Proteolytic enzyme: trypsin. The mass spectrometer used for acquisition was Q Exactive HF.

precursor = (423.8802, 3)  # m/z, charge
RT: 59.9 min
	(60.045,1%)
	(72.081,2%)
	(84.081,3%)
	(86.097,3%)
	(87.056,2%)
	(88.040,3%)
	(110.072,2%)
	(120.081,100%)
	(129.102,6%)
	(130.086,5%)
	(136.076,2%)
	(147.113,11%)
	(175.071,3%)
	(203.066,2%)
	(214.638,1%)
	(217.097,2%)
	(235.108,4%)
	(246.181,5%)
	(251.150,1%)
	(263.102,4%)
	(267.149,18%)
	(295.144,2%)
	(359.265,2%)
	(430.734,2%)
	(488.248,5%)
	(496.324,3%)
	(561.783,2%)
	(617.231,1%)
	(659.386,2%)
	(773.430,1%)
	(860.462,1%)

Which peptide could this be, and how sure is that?
FFDSNYHIVK - secure

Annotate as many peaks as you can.
imm F (120.08) | a(2)+ (267.15) | y(1)+ (147.11) | y(1)-H2O+ (129.10) | y(2)+ (246.18) | y(1)-NH3+ (130.09) | y(8)++ (488.25) | int. FD (263.10) | int. FD-CO (235.11) | imm K-NH3 (84.08) | imm D (88.04) | y(4)+ (496.32) | int. DS-CO (175.07) | imm L/I (86.10) | imm N (87.06) | y(3)+ (359.27) | y(7)++ (430.73) | y(9)++ (561.78) | y(5)+ (659.39) | imm H (110.07) | imm V (72.08) | b(2)+ (295.14) | imm Y (136.08) | int. DS (203.07) | int. HI (251.15) | y(6)+ (773.43) | imm S (60.05) | y(7)+ (860.46)

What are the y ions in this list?
y1, y2, y3, y4, y5, y6, y7, y8 and y9.